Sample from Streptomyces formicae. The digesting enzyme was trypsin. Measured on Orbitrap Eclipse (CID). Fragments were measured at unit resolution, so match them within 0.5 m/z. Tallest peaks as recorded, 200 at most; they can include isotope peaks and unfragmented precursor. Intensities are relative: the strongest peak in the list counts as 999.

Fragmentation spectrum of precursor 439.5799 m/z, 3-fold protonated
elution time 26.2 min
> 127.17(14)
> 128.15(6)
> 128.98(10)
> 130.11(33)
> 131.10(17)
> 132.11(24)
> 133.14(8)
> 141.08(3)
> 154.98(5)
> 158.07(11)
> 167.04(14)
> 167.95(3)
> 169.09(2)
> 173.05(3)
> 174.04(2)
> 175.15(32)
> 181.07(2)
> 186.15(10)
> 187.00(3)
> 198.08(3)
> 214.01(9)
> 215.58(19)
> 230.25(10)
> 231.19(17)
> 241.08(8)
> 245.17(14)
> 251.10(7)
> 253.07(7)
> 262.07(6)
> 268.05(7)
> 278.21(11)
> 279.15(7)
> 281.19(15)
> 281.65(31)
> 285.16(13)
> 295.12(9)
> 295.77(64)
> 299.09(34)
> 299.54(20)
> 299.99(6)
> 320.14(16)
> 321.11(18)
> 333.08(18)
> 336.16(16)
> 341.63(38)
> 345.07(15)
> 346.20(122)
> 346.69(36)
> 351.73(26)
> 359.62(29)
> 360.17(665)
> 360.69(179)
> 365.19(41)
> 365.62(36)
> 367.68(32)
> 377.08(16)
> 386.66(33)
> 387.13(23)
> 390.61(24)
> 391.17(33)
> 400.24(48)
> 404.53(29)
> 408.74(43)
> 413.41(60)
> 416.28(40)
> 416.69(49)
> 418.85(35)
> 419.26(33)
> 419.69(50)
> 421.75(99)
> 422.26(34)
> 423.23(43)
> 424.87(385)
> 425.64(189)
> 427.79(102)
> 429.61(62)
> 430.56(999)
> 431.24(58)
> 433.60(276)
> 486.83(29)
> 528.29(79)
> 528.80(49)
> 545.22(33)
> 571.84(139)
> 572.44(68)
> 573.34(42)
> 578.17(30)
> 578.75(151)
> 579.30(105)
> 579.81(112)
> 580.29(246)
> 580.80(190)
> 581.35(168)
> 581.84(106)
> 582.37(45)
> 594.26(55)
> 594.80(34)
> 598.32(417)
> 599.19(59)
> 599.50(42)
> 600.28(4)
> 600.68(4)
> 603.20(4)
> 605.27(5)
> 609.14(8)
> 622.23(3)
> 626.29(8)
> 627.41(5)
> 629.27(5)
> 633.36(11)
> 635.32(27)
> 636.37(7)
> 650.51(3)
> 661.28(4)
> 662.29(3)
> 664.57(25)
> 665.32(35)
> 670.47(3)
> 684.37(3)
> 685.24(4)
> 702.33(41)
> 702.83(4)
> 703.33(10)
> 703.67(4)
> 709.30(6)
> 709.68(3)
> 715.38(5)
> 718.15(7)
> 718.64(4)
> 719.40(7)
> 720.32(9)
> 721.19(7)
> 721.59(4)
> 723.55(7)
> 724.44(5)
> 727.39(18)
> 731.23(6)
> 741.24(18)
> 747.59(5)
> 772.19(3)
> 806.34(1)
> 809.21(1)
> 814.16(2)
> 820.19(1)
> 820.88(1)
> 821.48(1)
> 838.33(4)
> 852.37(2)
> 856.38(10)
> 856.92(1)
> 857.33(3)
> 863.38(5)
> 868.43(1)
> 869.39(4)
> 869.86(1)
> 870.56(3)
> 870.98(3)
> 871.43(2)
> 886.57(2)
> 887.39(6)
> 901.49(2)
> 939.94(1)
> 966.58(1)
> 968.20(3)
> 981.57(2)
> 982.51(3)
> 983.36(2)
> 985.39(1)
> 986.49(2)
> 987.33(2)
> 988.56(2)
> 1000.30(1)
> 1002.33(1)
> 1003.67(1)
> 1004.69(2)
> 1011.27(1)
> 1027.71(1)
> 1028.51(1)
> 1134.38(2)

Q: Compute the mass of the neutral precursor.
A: 1315.718 Da, i.e. (m/z − 1.00728) × 3.

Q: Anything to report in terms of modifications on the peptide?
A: Yes (a TMTpro tag on the N-terminus).

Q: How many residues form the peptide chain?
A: A total of 9 residues.

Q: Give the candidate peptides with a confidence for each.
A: [TMTpro]-REEPAPASR [high, 99%]

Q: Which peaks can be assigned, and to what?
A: 175.15 y1, 360.17 b3^2, 408.74 b4^2, 430.56 y4, 433.60 precursor-H2O^3, 528.29 b7^2, 571.84 b8^2, 580.29 y6-H2O, 598.32 y6, 599.19 y6 M+1, 702.33 b3-NH3

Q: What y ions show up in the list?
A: y1, y4 and y6.

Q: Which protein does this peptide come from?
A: Cell division protein FtsZ (ftsZ, A0A291Q5K3), residues 332 to 340.

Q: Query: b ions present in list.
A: b3, b4, b7 and b8.